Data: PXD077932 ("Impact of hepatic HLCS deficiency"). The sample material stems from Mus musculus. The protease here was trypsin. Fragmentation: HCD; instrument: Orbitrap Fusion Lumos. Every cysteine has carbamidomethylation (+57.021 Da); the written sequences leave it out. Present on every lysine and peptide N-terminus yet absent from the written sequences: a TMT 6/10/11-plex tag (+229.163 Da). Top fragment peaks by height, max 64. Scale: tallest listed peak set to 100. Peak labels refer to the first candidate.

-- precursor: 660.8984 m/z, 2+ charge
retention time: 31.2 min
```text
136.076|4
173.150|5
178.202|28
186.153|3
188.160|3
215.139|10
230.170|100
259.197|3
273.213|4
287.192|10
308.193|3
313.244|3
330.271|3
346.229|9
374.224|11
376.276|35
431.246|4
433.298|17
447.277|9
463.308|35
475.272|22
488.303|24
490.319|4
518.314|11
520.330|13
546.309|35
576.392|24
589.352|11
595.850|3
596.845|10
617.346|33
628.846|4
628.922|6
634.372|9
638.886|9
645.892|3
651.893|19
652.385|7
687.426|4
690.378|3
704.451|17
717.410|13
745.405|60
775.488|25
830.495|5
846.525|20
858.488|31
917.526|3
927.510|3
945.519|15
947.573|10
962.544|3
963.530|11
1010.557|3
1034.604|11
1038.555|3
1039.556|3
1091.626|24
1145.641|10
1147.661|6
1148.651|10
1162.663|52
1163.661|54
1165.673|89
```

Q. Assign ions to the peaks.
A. 230.17 tag ion, 259.20 a(1), 287.19 b(1), 346.23 a(2), 374.22 b(2), 376.28 y(1), 447.28 a(3), 463.31 y(2), 475.27 b(3), 518.31 a(4), 546.31 b(4), 576.39 y(3), 589.35 a(5), 617.35 b(5), 651.89 prec-H2O++, 652.39 prec-NH3++, 687.43 y(4)-NH3, 704.45 y(4), 717.41 a(6), 745.41 b(6), 775.49 y(5), 830.50 a(7), 846.53 y(6), 858.49 b(7), 917.53 a(8), 927.51 b(8)-H2O, 945.52 b(8), 947.57 y(7), 1034.60 y(8)

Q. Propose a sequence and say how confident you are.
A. GSTAAQLSK (confidence 99%)

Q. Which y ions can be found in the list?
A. y1, y2, y3, y4, y5, y6, y7 and y8.

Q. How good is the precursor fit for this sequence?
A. Against the calculated m/z of 660.8980, the error is +0.6 ppm.